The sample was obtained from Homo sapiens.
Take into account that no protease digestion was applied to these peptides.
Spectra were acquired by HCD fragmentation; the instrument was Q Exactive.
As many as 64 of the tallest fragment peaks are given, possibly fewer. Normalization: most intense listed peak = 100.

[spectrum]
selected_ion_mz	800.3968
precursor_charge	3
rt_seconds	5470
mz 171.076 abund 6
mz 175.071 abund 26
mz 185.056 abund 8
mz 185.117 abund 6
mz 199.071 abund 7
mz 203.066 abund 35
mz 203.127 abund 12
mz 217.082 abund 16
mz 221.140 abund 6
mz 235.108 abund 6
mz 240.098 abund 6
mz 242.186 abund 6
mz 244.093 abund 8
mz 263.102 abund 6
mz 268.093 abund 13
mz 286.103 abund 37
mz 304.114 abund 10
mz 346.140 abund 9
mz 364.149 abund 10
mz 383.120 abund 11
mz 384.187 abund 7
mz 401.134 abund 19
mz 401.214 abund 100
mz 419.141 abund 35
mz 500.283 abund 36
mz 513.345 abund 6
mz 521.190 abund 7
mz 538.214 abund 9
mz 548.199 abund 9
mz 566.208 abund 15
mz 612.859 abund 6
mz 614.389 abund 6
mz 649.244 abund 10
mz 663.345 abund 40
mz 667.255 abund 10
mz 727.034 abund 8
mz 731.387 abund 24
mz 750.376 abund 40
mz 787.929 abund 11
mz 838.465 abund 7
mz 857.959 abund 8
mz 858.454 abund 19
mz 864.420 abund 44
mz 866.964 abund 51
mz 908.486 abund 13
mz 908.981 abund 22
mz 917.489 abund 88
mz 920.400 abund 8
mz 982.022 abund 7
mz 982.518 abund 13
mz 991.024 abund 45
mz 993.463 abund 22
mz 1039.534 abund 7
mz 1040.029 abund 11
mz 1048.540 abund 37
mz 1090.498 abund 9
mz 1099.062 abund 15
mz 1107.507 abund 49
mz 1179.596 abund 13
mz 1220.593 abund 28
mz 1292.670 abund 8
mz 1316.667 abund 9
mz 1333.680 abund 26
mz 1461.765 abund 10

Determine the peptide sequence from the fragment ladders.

Given a precursor m/z of 800.3968 and a charge of 3+, the neutral mass equals 2398.169 Da.

With water plus a proton (19.018) as the starting point, the y ladder from the C-terminus reads:
y(n) 401.214: +382.196 = residues left unassigned
y(n) 500.283: +99.069 = V
y(n) 663.345: +163.062 = Y
y(n) 750.376: +87.031 = S
y(n) 864.420: +114.044 = N
y(n) 993.463: +129.043 = E
y(n) 1107.507: +114.044 = N
y(n) 1220.593: +113.086 = L/I
y(n) 1333.680: +113.087 = L/I
y(n) 1461.765: +128.085 = K
Delta mass, final y ion to intact peptide (MH+): 937.41 = residues left unassigned

b ladder (N-terminus first), start = proton (1.007):
b2 203.066: +202.059 = a gap, perhaps A + M, or C + V, or D + S
b3 304.114: +101.048 = T
b4 419.141: +115.027 = D
b5 566.208: +147.067 = F
b6 667.255: +101.047 = T
b(n) 1179.596: +512.341 = residues left unassigned
b(n) 1292.670: +113.074 = L/I

Across the two ladders, b 667.255 to the complement of y 1461.765: 271.16 = residues left unassigned

Putting the steps together: (202.059 Da)TDFT(271.16 Da)KLLNENSYV(382.196 Da). This is not a full sequence. Read L as L or I.

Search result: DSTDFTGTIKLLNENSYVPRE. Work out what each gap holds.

DS accounts for the 202.059 gap (calc. 202.059).
GTI accounts for the 271.16 gap (calc. 271.153).
PRE accounts for the 382.196 gap (calc. 382.196).
Whole peptide: calculated 2398.165 Da, measured 2398.169.

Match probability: 0.99
Interpreted peaks: y3 (401.214) | y4 (500.283) | y5 (663.345) | y6 (750.376) | y7 (864.420) | y8 (993.463) | y9 (1107.507) | y10 (1220.593) | y11 (1333.680) | y12 (1461.765) | y12^2 (731.387) | y13^2 (787.929) | y15^2 (866.964) | y16^2 (917.489) | y17^2 (991.024) | y18^2 (1048.540) | y19^2 (1099.062) | b2 (203.066) | b3 (304.114) | b4 (419.141) | b5 (566.208) | b6 (667.255) | b11 (1179.596) | b12 (1292.670) | y3-NH3 (384.187) | y15-H2O^2 (857.959) | y15-NH3^2 (858.454) | y16-H2O^2 (908.486) | y16-NH3^2 (908.981) | y17-H2O^2 (982.022) | y17-NH3^2 (982.518) | y18-H2O^2 (1039.534) | y18-NH3^2 (1040.029) | b2-H2O (185.056) | b3-H2O (286.103) | b4-H2O (401.134) | b5-H2O (548.199) | b6-H2O (649.244) | b9-H2O (920.400) | a2 (175.071) | a5 (538.214) | internal-TD-H2O (199.071) | internal-TD (217.082) | internal-DF-CO (235.108) | internal-IK (242.186) | internal-NE (244.093) | internal-DF (263.102) | internal-TDF-H2O (346.140) | internal-TDF (364.149)